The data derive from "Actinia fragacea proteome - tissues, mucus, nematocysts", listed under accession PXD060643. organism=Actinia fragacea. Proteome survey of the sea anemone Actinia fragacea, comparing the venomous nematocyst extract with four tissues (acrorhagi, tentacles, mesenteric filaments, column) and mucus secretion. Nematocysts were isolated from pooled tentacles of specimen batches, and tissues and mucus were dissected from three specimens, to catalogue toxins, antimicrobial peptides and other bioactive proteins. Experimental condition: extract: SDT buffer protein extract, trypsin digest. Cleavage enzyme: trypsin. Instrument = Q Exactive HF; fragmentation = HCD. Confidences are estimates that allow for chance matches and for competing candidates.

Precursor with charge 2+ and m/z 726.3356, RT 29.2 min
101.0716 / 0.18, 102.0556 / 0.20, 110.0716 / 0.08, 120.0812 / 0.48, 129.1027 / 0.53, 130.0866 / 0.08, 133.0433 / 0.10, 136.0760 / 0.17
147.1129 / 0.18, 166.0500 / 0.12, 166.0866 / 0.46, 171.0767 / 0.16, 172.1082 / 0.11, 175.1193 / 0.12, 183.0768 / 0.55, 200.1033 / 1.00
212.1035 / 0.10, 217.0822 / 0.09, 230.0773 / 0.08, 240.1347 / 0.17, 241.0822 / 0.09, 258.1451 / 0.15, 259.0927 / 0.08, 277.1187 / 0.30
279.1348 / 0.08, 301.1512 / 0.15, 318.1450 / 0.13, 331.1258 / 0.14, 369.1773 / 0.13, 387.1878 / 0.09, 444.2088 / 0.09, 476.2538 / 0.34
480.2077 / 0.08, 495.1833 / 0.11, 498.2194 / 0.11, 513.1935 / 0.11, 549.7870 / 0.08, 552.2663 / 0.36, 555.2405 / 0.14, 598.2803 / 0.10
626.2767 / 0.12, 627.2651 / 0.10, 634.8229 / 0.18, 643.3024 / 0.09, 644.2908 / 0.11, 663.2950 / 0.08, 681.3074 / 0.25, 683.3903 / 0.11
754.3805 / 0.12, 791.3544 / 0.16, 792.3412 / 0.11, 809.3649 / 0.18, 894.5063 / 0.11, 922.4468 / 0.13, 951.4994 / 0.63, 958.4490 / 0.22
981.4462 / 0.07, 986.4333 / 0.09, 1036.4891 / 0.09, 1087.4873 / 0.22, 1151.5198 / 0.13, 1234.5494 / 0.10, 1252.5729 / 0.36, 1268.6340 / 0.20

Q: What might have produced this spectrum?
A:
* AQTDNLQEKEEF: 99%

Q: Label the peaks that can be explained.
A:
101.0716,imm(Q)
102.0556,imm(E)
120.0812,imm(F)
166.0866,y1
172.1082,a2
183.0768,b2-NH3
200.1033,b2
217.0822,internal-TD
230.0773,internal-DN
240.1347,internal-EK-H2O
241.0822,internal-EE-H2O
258.1451,internal-EK
259.0927,internal-EE
277.1187,y2-H2O
301.1512,b3
331.1258,internal-TDN
369.1773,internal-EKE-H2O
387.1878,internal-EKE
444.2088,internal-TDNL
513.1935,b5-NH3
552.2663,y4
626.2767,b6-NH3
643.3024,b6
663.2950,y5-H2O
681.3074,y5
791.3544,y6-H2O
792.3412,y6-NH3
809.3649,y6
922.4468,y7
1036.4891,y8
1151.5198,y9
1234.5494,y10-H2O
1252.5729,y10